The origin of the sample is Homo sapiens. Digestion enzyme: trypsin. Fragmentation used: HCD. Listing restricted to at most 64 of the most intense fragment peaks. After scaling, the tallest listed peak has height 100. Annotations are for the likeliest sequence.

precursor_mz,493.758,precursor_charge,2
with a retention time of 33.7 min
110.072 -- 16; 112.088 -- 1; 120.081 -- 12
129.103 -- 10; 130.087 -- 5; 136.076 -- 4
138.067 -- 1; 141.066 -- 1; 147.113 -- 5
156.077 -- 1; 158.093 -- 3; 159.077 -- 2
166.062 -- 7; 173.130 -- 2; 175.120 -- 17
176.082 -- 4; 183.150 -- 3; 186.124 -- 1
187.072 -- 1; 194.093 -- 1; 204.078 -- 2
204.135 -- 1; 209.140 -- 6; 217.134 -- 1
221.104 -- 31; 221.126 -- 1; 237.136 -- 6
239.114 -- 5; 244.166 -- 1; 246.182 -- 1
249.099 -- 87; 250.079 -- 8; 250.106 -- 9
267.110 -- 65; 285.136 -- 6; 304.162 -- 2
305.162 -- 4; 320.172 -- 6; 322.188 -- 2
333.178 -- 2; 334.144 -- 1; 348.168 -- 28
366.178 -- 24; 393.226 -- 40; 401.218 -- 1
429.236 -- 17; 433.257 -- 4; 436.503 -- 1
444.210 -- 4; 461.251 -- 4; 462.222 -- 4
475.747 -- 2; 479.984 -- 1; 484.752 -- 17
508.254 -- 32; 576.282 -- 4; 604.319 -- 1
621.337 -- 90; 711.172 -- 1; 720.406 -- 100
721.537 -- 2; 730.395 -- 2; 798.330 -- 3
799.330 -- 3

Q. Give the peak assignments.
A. y(1) +R = 175.120, y(2) +F = 322.188, y(3) +A = 393.226, y(4) +D = 508.254, y(5) +I = 621.337, y(6) +V = 720.406, y(7)++ +H = 429.236, b(2) +EH = 267.110, b(3) +V = 366.178, y(1)-NH3 = 158.093, y(2)-NH3 = 305.162, b(2)-H2O = 249.099, b(3)-H2O = 348.168, b(4)-H2O = 461.251, b(5)-H2O = 576.282, a(2) = 239.114, p-H2O++ = 484.752, internal-DA-CO = 159.077, internal-DA = 187.072, internal-HV-CO = 209.140, internal-HV = 237.136, internal-DAF = 334.144, imm(H) = 110.072, imm(R-NH3) = 112.088, imm(F) = 120.081

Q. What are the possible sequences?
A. EHVIDAFR
ID confidence: high
Other possibilities: none found